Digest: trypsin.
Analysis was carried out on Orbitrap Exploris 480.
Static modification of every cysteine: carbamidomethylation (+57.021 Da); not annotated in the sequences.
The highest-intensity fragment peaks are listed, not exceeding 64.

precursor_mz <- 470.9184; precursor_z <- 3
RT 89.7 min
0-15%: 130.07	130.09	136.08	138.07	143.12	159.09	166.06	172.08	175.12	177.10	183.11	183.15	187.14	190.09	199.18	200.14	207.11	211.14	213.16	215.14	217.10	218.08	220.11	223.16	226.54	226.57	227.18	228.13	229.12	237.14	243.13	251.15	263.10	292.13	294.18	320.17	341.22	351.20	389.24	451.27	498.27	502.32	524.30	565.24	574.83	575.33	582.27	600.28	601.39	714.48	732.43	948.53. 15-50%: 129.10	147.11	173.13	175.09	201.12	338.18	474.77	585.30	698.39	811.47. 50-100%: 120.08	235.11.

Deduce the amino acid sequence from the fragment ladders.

Since the precursor at m/z 470.9184 has charge 3+, its neutral mass is 1409.733 Da.

y ions: C-terminus first, starting mass water plus a proton (19.018):
y1 147.11: +128.09 = K
y2 294.18: +147.07 = F
y3 351.20: +57.02 = G
y4 498.27: +147.07 = F
y5 585.30: +87.03 = S
y6 698.39: +113.09 = L/I
y7 811.47: +113.08 = L/I
y8 948.53: +137.06 = H
Step from the final y ion to the whole peptide (MH+): 462.21 = residues left unassigned

b series, reading in from the N-terminus, initial value a proton (1.007):
b2 263.10: +262.09 = possibly D + F, or M + M (order not shown)
b 600.28: +337.18 = residues left unassigned

From b 263.10, y 948.53 and the neutral mass: 200.12 = possibly L/I + S, or T + V (order not shown)

Result: [262.09 Da][200.12 Da]HLLSFGFK, incomplete where a mass is shown. L stands for leucine or isoleucine, which have the same mass.

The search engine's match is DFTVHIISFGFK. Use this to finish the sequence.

262.09: DF, 262.095 by calculation
200.12: TV, 200.116 by calculation
Calculated mass 1409.734 Da; observed 1409.733 Da.

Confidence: 99%
Fragment ions: 147.11 = y1; 294.18 = y2; 351.20 = y3; 498.27 = y4; 585.30 = y5; 698.39 = y6; 811.47 = y7; 948.53 = y8; 474.77 = y8++; 524.30 = y9++; 574.83 = y10++; 263.10 = b2; 600.28 = b5; 129.10 = y1-H2O; 130.09 = y1-NH3; 582.27 = b5-H2O; 235.11 = a2; 173.13 = internal TV-CO; 183.11 = internal TV-H2O; 199.18 = internal II-CO; 201.12 = internal TV; 223.16 = internal HI-CO; 227.18 = internal II; 237.14 = internal VH; 251.15 = internal HI; 292.13 = internal SFG; 320.17 = internal TVH-H2O; 338.18 = internal TVH; 451.27 = internal TVHI; 120.08 = imm(F); 575.33 = y10++ isotope